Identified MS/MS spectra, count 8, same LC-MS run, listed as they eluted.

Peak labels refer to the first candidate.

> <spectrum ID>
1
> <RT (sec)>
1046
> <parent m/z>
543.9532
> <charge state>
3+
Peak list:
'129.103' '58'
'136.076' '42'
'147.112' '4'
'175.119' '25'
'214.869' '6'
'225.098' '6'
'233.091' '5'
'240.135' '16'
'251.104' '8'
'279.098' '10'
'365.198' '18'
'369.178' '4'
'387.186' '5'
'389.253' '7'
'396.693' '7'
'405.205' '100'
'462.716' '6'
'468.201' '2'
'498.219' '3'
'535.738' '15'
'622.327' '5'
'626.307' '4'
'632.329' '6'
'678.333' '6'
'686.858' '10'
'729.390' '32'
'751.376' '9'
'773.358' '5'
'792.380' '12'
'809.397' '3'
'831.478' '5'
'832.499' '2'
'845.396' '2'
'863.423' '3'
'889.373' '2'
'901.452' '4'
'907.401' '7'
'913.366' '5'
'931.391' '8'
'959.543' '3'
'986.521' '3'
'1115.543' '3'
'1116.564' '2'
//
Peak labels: 175.12 -> y(1) +R | 389.25 -> y(3) +TI | 632.33 -> y(5) +QD | 729.39 -> y(6) +P | 365.20 -> y(6)^2 | 986.52 -> y(8) +EK | 622.33 -> y(10)^2 +KE | 686.86 -> y(11)^2 +E | 751.38 -> y(12)^2 +E | 387.19 -> b(3) +KEE | 773.36 -> b(6) +KEE | 901.45 -> b(7) +K | 678.33 -> y(11)-NH3^2 | 240.14 -> b(2)-H2O | 369.18 -> b(3)-H2O | 626.31 -> b(5)-H2O
Candidate: KEEKEEKPQDTIR [99%]

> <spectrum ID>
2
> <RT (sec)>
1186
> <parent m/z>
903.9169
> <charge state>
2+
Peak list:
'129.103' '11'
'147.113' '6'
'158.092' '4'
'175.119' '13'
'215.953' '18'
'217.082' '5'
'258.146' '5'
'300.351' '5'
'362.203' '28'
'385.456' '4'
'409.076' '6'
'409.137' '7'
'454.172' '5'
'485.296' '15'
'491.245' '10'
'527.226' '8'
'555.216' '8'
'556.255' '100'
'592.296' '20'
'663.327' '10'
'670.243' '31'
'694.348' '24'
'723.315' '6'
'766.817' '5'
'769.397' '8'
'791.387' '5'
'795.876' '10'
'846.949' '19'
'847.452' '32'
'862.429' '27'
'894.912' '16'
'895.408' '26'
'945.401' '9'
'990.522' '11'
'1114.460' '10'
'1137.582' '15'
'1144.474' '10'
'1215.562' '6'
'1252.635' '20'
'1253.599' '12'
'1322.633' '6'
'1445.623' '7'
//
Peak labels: 147.11 -> y(1) +K | 362.20 -> y(3) +SQ | 491.25 -> y(4) +E | 592.30 -> y(5) +T | 663.33 -> y(6) +A | 791.39 -> y(7) +Q | 862.43 -> y(8) +A | 990.52 -> y(9) +K | 1137.58 -> y(10) +F | 1252.64 -> y(11) +D | 795.88 -> y(14)^2 +NSH | 217.08 -> b(2) +SE | 555.22 -> b(5) +NSH | 670.24 -> b(6) +D | 945.40 -> b(8) +FK | 1215.56 -> b(11) +AQA | 1445.62 -> b(13) +TE | 723.32 -> b(13)^2 | 129.10 -> y(1)-H2O | 258.15 -> y(2)-NH3 | 894.91 -> precursor-H2O^2 | 895.41 -> precursor-NH3^2
Candidate: SENSHDFKAQATESQK [99%]

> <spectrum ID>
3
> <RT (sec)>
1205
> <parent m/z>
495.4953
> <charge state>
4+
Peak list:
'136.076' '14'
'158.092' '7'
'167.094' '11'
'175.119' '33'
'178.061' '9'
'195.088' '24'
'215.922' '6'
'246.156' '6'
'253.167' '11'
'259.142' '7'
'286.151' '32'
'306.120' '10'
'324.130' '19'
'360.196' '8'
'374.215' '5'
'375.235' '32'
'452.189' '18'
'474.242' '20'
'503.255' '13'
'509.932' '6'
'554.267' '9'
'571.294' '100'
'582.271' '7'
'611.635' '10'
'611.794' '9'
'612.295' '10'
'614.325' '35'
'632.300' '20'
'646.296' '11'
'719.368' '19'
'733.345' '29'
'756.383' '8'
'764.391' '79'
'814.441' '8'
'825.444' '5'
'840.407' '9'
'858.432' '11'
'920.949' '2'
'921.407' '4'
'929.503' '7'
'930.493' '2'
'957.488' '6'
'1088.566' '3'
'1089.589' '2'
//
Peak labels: 175.12 -> y(1) +R | 246.16 -> y(2) +A | 360.20 -> y(3) +N | 474.24 -> y(4) +N | 571.29 -> y(5) +P | 286.15 -> y(5)^2 | 1088.57 -> y(10) | 764.39 -> y(14)^2 | 509.93 -> y(14)^3 | 452.19 -> b(5) | 611.79 -> b(12)^2 | 158.09 -> y(1)-NH3 | 554.27 -> y(5)-NH3 | 614.33 -> y(11)-NH3^2 | 646.30 -> b(13)-H2O^2 | 167.09 -> int(GH-CO) | 195.09 -> int(GH) | 306.12 -> int(EGH-H2O) | 324.13 -> int(EGH) | 612.30 -> b(12)^2 iso1
Candidate: GAEGHPGERPPHSVPNNAR [90%]

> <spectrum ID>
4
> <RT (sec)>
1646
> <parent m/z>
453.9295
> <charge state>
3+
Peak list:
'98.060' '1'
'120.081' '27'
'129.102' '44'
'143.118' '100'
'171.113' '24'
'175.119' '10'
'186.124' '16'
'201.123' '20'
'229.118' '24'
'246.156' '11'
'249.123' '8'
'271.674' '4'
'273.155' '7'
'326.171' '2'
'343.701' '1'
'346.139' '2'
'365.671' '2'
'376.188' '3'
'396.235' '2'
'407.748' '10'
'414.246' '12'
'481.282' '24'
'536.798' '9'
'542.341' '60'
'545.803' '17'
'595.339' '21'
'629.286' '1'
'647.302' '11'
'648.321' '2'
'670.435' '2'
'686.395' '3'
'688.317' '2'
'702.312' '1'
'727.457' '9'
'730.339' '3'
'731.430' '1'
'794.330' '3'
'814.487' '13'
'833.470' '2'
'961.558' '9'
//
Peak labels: 542.34 -> y(5) | 271.67 -> y(5)^2 | 670.44 -> y(6) +K | 727.46 -> y(7) +G | 814.49 -> y(8) +S | 407.75 -> y(8)^2 | 961.56 -> y(9) +F | 481.28 -> y(9)^2 | 545.80 -> y(10)^2 +E | 595.34 -> y(11)^2 +V | 171.11 -> b(2) +GI | 129.10 -> y(1)-H2O | 536.80 -> y(10)-H2O^2 | 143.12 -> a(2) | 186.12 -> int(GK) | 201.12 -> int(VE-CO) | 229.12 -> int(VE) | 273.16 -> int(SGK) | 376.19 -> int(VEF) | 396.24 -> int(PAAR) | 120.08 -> Imm-F
Candidate: GIVEFSGKPAARK [99%]

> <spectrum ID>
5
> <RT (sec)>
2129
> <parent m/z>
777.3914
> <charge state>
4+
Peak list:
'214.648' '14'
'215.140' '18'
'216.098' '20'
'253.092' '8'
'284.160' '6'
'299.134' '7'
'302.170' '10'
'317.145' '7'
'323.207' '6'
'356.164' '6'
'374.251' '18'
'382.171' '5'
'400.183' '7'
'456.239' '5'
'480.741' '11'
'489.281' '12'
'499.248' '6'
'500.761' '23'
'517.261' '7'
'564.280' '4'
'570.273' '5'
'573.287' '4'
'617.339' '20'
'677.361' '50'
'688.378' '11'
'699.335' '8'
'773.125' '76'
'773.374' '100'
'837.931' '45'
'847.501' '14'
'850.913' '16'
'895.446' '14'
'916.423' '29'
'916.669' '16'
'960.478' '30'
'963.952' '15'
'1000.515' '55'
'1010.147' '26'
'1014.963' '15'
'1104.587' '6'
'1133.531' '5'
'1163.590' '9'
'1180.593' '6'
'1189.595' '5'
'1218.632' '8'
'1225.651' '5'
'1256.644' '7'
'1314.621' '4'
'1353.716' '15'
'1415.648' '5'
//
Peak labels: 960.48 -> y(9) | 480.74 -> y(9)^2 | 1256.64 -> y(12) +PKA | 1353.72 -> y(13) +P | 677.36 -> y(13)^2 | 837.93 -> y(16)^2 +PSH | 895.45 -> y(17)^2 +D | 1189.60 -> y(22)^2 | 1180.59 -> b(10) | 356.16 -> b(6)-H2O^2 | 1163.59 -> b(10)-NH3 | 1415.65 -> b(12)-NH3 | 773.13 -> precursor-NH3^4 | 299.13 -> int(PNS) | 323.21 -> int(PPK) | 773.37 -> precursor-NH3^4 iso1
Candidate: QTFTHNPLLQHDPSHPPKAPNSNNSSIK [90%]

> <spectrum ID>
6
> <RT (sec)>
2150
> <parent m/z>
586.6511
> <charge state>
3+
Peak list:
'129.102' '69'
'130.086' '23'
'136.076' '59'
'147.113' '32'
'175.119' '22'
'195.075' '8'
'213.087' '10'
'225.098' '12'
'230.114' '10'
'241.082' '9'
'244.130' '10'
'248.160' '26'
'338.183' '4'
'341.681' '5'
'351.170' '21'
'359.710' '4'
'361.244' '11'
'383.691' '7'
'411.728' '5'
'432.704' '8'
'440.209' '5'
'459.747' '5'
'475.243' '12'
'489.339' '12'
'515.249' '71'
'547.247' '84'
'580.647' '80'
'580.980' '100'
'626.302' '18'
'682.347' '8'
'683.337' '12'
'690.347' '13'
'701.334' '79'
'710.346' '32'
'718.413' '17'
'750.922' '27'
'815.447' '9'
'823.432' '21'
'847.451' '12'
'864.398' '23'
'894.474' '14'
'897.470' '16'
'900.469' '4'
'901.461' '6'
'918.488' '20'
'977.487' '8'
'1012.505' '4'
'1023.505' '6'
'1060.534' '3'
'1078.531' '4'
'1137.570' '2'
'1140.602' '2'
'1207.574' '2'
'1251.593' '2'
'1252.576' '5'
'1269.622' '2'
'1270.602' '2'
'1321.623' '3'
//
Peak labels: 147.11 -> y(1) +K | 248.16 -> y(2) +T | 361.24 -> y(3) +L | 489.34 -> y(4) +K | 718.41 -> y(6) +ND | 359.71 -> y(6)^2 | 847.45 -> y(7) +E | 918.49 -> y(8) +A | 459.75 -> y(8)^2 | 750.92 -> y(13)^2 | 815.45 -> y(14)^2 +E | 129.10 -> y(1)-H2O | 130.09 -> y(1)-NH3 | 901.46 -> y(8)-NH3 | 241.08 -> b(2)-NH3 | 710.35 -> b(6)-NH3 | 823.43 -> b(7)-NH3 | 411.73 -> b(7)-H2O^2 | 894.47 -> b(8)-NH3 | 1023.51 -> b(9)-NH3 | 1251.59 -> b(11)-H2O | 1252.58 -> b(11)-NH3 | 626.30 -> b(11)-H2O^2 | 690.35 -> b(12)-H2O^2 | 230.11 -> a(2) | 580.65 -> precursor-H2O^3 | 580.98 -> precursor-NH3^3
Candidate: QEAERLLAENDKLTK [99%]
Likely also present: KDPVNETLYPEHYR [z=3] - 175.12 -> y(1) | 244.13 -> b(2) | 338.18 -> y(2) | 475.24 -> y(3) | 683.34 -> b(6) | 701.33 -> y(5) | 864.40 -> y(6) | 897.47 -> b(8) | 977.49 -> y(7) | 1060.53 -> b(9) | 1078.53 -> y(8) | 1207.57 -> y(9) | 1321.62 -> y(10)

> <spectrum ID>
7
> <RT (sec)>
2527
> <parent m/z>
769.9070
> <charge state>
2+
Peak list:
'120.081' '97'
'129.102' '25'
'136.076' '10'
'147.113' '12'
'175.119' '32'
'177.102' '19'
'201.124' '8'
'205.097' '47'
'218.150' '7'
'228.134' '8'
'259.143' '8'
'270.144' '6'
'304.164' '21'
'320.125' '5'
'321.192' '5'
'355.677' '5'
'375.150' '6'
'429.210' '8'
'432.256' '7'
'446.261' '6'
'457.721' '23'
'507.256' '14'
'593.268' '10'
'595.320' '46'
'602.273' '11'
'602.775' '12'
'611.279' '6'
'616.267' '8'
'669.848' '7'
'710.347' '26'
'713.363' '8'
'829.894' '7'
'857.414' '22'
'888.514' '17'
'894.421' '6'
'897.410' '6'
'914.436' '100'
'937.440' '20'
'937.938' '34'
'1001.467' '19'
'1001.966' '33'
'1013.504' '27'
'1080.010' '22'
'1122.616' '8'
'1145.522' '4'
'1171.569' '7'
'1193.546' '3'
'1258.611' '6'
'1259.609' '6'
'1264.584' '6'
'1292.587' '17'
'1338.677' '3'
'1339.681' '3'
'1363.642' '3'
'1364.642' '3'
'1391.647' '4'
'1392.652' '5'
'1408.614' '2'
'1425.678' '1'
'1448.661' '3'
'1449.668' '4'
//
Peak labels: 147.11 -> y(1) +K | 218.15 -> y(2) +A | 446.26 -> y(4) +DL | 888.51 -> y(8) | 1122.62 -> y(10) +AY | 669.85 -> y(12)^2 +SE | 713.36 -> y(13)^2 +S | 201.12 -> b(2) +LS | 129.10 -> y(1)-H2O | 270.14 -> b(3)-H2O | 136.08 -> Imm-Y
Candidate: LSSEAYSQVKDLAK [90%]
Likely also present: FGVQSERQDSSAVGFDYKER [z=3] - 175.12 -> y(1) | 205.10 -> b(2) | 304.16 -> b(3) | 432.26 -> y(3) | 595.32 -> y(4) | 710.35 -> y(5) | 857.41 -> y(6) | 914.44 -> y(7) | 1013.50 -> y(8) | 1171.57 -> y(10) | 1258.61 -> y(11) | 1292.59 -> b(12) | 1391.65 -> b(13)

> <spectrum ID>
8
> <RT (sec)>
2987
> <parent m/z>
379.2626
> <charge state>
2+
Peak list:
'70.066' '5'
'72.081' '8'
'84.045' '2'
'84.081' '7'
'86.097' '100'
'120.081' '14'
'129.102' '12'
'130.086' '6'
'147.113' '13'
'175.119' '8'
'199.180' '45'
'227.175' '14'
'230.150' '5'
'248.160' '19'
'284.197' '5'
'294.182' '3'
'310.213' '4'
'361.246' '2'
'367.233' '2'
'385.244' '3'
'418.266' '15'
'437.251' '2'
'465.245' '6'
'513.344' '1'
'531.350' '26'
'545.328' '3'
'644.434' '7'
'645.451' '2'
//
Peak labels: 147.11 -> y(1) +K | 248.16 -> y(2) +T | 361.25 -> y(3) +I | 418.27 -> y(4) +G | 531.35 -> y(5) +I | 644.43 -> y(6) +L | 227.18 -> b(2) +LL | 129.10 -> y(1)-H2O | 130.09 -> y(1)-NH3 | 230.15 -> y(2)-H2O | 513.34 -> y(5)-H2O | 199.18 -> a(2) | 284.20 -> int(LIG) | 385.24 -> int(IGIT) | 84.08 -> Imm-K-NH3 | 86.10 -> Imm-L/I
Candidate: LLIGITK [99%]

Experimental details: Biological source: Mus musculus. Sample conditions: material: nuclear extract; extract: GFP-trap immunoprecipitate. Peptides were produced with trypsin as the protease. Mass spectrometer Q Exactive HF-X, fragmentation HCD.